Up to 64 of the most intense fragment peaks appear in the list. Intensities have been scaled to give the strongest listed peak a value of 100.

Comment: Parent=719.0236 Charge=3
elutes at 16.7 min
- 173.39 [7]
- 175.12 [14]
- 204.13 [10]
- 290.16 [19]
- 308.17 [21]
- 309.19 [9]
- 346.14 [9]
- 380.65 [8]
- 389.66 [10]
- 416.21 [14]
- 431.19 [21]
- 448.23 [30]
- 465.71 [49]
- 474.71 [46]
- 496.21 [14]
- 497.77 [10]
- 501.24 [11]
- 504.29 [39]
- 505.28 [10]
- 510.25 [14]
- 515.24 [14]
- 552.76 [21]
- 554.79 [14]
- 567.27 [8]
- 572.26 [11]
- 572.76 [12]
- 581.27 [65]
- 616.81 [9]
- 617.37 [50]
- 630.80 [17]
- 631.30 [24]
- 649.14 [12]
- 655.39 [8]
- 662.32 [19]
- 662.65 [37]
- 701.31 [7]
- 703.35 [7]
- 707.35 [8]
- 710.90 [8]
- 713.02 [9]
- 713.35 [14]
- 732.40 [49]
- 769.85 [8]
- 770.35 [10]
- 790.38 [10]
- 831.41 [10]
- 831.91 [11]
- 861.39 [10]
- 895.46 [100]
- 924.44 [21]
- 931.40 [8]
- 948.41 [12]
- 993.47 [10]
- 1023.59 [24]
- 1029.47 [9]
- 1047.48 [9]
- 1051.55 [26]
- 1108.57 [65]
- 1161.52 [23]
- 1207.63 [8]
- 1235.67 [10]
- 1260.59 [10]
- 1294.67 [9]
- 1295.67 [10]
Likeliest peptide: GIHGEHTESVGGVYDISNKR
ID confidence: almost certain
PTMs: none | Formula: C91H143N29O32 | Calculated monoisotopic mass: 2154.0454 Da | Mass error: +1.7 ppm | Share of listed intensity explained: 79% | Bonds covered: 14 of 19 | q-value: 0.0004 | Neutral mass: 2154.049 Da
Peak assignments:
- 173.39 [7] n/a
- 175.12 [14] y1
- 204.13 [10] n/a
- 290.16 [19] b3-18
- 308.17 [21] b3
- 309.19 [9] y5(2+)
- 346.14 [9] n/a
- 380.65 [8] n/a
- 389.66 [10] n/a
- 416.21 [14] n/a
- 431.19 [21] b8(2+)
- 448.23 [30] y7(2+)
- 465.71 [49] b9-18(2+)
- 474.71 [46] b9(2+)
- 496.21 [14] n/a
- 497.77 [10] y8(2+)
- 501.24 [11] n/a
- 504.29 [39] y4
- 505.28 [10] n/a
- 510.25 [14] n/a
- 515.24 [14] b10-18(2+)
- 552.76 [21] b11(2+)
- 554.79 [14] y10(2+)
- 567.27 [8] n/a
- 572.26 [11] b12-18(2+)
- 572.76 [12] b12-18(2+) iso1
- 581.27 [65] b12(2+)
- 616.81 [9] n/a
- 617.37 [50] y5
- 630.80 [17] b13(2+)
- 631.30 [24] b6
- 649.14 [12] n/a
- 655.39 [8] n/a
- 662.32 [19] y18(3+)
- 662.65 [37] y18(3+) iso1
- 701.31 [7] n/a
- 703.35 [7] n/a
- 707.35 [8] n/a
- 710.90 [8] n/a
- 713.02 [9] p-18(3+)
- 713.35 [14] p-17(3+)
- 732.40 [49] y6
- 769.85 [8] n/a
- 770.35 [10] n/a
- 790.38 [10] n/a
- 831.41 [10] y15(2+)
- 831.91 [11] y15(2+) iso1
- 861.39 [10] b8
- 895.46 [100] y7
- 924.44 [21] y17(2+)
- 931.40 [8] n/a
- 948.41 [12] b9
- 993.47 [10] n/a
- 1023.59 [24] n/a
- 1029.47 [9] b10-18
- 1047.48 [9] b10
- 1051.55 [26] y9
- 1108.57 [65] y10
- 1161.52 [23] b12
- 1207.63 [8] y11
- 1235.67 [10] n/a
- 1260.59 [10] b13
- 1294.67 [9] y12
- 1295.67 [10] y12 iso1

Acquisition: Protein cleavage by trypsin. Run on LTQ Orbitrap Velos, fragmented with HCD.